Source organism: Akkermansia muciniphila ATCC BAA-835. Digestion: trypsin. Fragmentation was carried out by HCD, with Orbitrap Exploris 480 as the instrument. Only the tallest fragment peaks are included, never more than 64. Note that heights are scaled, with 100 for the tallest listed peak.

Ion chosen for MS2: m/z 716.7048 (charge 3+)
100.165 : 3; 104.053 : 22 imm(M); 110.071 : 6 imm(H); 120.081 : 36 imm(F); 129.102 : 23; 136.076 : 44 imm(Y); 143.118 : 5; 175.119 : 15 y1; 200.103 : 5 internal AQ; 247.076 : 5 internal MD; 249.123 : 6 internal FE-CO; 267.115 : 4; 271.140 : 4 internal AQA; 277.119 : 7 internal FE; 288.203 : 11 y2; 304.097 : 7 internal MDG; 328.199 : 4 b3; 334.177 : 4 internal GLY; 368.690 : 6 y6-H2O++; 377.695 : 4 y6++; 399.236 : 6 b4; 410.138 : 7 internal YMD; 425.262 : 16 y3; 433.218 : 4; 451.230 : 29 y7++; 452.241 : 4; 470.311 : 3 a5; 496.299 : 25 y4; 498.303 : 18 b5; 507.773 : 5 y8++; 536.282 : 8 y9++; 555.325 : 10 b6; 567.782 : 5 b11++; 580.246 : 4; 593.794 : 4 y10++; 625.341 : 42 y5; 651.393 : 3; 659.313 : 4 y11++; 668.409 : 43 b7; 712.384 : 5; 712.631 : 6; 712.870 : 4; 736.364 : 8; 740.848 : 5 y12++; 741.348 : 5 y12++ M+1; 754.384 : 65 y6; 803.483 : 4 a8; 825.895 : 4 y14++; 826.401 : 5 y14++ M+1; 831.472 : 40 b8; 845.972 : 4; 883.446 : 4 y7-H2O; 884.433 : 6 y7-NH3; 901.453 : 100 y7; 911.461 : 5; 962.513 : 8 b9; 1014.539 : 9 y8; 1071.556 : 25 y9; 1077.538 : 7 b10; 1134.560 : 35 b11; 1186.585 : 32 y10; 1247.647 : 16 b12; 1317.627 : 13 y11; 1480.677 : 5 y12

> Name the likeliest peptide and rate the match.
KAQAVGLYMDGLFEEAHLR - secure, 99%

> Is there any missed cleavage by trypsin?
The missed-cleavage count is 1, with no cut after K1.